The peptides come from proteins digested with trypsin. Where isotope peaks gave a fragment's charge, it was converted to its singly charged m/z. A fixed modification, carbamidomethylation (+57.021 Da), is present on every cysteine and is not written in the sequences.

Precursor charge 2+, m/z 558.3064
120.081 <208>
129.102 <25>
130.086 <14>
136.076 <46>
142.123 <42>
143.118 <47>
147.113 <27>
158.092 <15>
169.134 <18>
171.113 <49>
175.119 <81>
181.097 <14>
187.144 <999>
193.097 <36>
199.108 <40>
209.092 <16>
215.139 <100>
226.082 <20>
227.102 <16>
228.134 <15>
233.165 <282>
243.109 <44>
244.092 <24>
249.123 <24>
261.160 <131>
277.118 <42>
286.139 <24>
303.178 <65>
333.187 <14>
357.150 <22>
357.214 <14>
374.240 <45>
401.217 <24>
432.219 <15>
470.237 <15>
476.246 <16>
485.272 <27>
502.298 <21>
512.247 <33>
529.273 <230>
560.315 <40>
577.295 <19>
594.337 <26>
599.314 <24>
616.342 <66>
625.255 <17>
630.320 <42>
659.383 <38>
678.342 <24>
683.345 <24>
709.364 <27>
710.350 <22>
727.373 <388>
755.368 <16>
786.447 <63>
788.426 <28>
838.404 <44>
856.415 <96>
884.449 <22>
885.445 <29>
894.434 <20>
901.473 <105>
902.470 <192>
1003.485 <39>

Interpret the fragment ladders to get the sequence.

A neutral mass of 1114.598 Da follows from the precursor at m/z 558.3064 with charge 2+.

y ladder from the C-terminus, baseline water + proton = 19.018:
y1 147.113: +128.095 = K
y3 374.240: +227.127 = possibly A + R, or L/I + N, or Q + V (order not shown)
y4 502.298: +128.058 = Q
y5 616.342: +114.044 = N
y7 786.447: +170.105 = possibly A + V, or G + L/I (order not shown)
y8 901.473: +115.026 = D
From the last y ion to the intact peptide (MH+): 214.13 = possibly L/I + T (order not shown)

The b ladder begins at 1.007 (a proton) and is read from the N-terminus:
b2 215.139: +214.132 = possibly L/I + T (order not shown)
b 856.415: +641.276 = a gap, left open
Taking water and the last b ion from MH+ leaves 241.18 = possibly K + L/I (order not shown)

The complement of y 374.240 lies 114.04 from b 856.415: N
The complement of y 147.113 lies 113.08 from b 856.415: L/I

The steps fix (214.132 Da)D(170.105 Da)NQNLK, where a mass stands for residues that they leave open. Mass does not tell L from I, so L stands for either.

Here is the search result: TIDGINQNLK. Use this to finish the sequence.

214.132 Da is TI, whose residues add up to 214.132.
170.105 Da is GI, whose residues add up to 170.106.
The peptide's calculated mass is 1114.598 Da.

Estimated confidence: 0.99
Fragment annotation: a2 = 187.144; y8 = 901.473; b2 = 215.139; b8 = 856.415; y5 = 616.342; y7 = 786.447; y3 = 374.240; b8-18 = 838.404; y1 = 147.113; y4-17 = 485.272; y1-18 = 129.102; int(IDG) = 286.139; y5-17 = 599.314; y8-17 = 884.449; int(NQN) = 357.150; y4 = 502.298; int(INQN) = 470.237; y3-17 = 357.214; y1-17 = 130.086